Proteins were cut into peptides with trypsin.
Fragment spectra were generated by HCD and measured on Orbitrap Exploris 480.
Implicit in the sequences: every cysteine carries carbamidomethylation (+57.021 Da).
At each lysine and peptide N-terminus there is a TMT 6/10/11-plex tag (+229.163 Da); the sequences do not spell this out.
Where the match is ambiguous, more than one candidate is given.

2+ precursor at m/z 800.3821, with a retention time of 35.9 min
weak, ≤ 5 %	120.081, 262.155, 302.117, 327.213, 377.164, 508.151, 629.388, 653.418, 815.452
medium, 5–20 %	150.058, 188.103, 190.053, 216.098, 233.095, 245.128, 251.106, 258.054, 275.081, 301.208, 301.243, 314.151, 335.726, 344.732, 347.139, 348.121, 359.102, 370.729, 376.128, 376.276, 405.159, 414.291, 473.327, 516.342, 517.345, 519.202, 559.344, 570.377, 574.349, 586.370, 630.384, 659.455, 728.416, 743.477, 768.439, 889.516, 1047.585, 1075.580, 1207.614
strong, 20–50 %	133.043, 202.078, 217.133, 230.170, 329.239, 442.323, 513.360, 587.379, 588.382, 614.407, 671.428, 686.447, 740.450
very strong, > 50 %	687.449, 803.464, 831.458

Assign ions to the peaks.
120.081 immonium F
133.043 immonium C(cam)
150.058 y1
230.170 intact tag
233.095 y2-18
251.106 y2
301.243 a1
329.239 b1
347.139 y3-18
348.121 y3-17
376.128 CNT internal
405.159 CPF internal
442.323 b2
508.151 y4-17
513.360 b3
519.202 PFCN internal
614.407 b4
653.418 b5-18
671.428 b5
803.464 a6
831.458 b6
1047.585 a8
1075.580 b8

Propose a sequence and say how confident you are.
{"VIATGCPFCNTM": 0.99}

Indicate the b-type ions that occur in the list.
b1, b2, b3, b4, b5, b6 and b8.

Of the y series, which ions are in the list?
y1 and y2.

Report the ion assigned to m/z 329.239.
m/z 329.239 corresponds to b1, i.e. the first residue (V), charge 1+.